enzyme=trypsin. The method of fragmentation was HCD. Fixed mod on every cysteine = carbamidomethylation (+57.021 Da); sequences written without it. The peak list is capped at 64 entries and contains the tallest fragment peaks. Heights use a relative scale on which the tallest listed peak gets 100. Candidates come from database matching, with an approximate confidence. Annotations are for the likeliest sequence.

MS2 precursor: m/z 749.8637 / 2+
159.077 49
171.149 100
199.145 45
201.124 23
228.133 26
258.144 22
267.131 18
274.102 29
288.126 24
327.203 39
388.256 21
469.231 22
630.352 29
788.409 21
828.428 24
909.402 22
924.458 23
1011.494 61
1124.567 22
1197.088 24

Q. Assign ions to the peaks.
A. y3+ +IQK at 388.256; y5+ +NQ at 630.352; y7+ +YM at 924.458; y8+ +S at 1011.494; y9+ +L at 1124.567; b2+ +TG at 159.077; b3+ +E at 288.126; y2-NH3+ at 258.144; int(GES) at 274.102

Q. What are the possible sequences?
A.
#1 TGESLSYMNQIQK [very strong, 99%]

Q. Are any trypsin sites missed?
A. No, none.

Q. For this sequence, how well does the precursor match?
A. With a calculated m/z of 749.8639, the error comes to -0.3 ppm.

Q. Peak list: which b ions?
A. b2 and b3.